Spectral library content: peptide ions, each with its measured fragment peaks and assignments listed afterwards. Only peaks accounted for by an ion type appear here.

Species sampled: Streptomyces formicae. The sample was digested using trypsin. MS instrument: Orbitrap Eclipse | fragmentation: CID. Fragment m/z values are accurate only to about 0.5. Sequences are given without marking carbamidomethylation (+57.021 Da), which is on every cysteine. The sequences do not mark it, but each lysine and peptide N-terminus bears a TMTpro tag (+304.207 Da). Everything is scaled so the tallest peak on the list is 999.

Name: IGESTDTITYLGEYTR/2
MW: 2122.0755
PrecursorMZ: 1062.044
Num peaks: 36
390.42 101 a1
418.34 269 b1
439.23 93 y3
475.36 48 b2
576.33 41 a3
604.34 201 b3
625.33 181 y5
691.47 47 b4
738.41 162 y6
792.39 44 b5
901.44 165 y7
907.52 693 b6
908.53 40 b6+i
1002.49 403 y8
1003.62 51 y8+i
1008.58 152 b7
1009.40 61 b7+i
1053.05 37 precursor-18^2
1103.57 118 b8-18
1115.57 95 y9
1121.56 227 b8
1204.66 102 b9-18
1216.66 999 y10
1217.51 212 y10+i
1222.68 209 b9
1331.65 130 y11
1367.80 129 b10-18
1385.70 105 b10
1432.71 202 y12
1498.84 321 b11
1519.74 507 y13
1520.70 92 y13+i
1648.79 72 y14
1684.91 165 b13
1687.77 63 y15-18
1705.81 883 y15
Conf.: almost certain, 99%

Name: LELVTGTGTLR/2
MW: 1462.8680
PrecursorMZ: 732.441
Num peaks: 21
390.38 152 a1
418.29 633 b1
446.26 84 y4
519.34 86 a2
547.36 727 y5 or b2
604.43 216 y6
660.44 543 b3
661.32 96 b3+i
688.38 302 y7-17
705.38 443 y7
723.48 569 precursor-18^2
759.68 204 b4
804.47 333 y8
860.56 341 b5
917.62 736 y9 or b6
1018.71 120 b7
1046.62 999 y10
1047.65 191 y10+i
1176.74 203 b9
1271.74 153 b10-18
1289.79 139 b10
Conf.: almost certain, 99%

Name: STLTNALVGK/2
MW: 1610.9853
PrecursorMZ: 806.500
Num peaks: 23
392.20 91 b1
451.33 136 y1
493.29 94 b2
508.34 885 y2
509.36 58 y2+i
606.43 166 b3
607.38 517 y3
707.47 180 b4
720.52 237 y4
791.50 164 y5
797.45 340 precursor-18^2
821.44 148 b5
822.46 37 b5+i
892.64 403 b6
905.54 149 y6
1005.60 617 b7
1076.61 54 a8
1087.70 40 b8-17
1104.66 999 b8
1105.68 174 b8+i
1119.63 159 y8
1161.66 206 b9
1220.63 155 y9
Conf.: almost certain, 99%